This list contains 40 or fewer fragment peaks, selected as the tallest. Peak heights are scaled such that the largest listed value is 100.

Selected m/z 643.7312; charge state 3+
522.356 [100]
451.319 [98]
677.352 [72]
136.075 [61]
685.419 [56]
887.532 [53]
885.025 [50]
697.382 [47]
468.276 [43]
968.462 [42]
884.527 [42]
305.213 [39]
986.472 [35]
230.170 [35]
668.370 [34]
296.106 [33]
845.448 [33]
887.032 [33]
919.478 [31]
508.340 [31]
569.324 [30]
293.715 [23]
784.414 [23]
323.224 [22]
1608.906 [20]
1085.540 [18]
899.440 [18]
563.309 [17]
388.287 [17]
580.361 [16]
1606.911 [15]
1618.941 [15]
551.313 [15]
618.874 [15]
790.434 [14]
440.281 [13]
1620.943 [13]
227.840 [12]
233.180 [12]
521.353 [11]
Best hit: [+304.2071]-K[+304.2071]LQEEIEK[+304.2071] - possible, 50% or [+304.2071]-K[+304.2071]IQEELEK[+304.2071] - unlikely, 10% or [+304.2071]-K[+304.2071]IQEEIEK[+304.2071] - unlikely, 10% or [+304.2071]-QIK[+304.2071]ELEEK[+304.2071] - unlikely, 10%
Assigned peaks for the leading candidate: 451.319 -> y1 | 580.361 -> y2 | 618.874 -> b5^2+ | 305.213 -> cleaved tag

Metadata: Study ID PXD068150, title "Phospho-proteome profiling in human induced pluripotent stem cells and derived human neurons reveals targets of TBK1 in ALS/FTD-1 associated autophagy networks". The sample was obtained from Homo sapiens. Experimental condition: method: TMTpro 18-plex, Orbitrap HCD MS2. Digestion enzyme: trypsin. The technique used to fragment the peptides was HCD.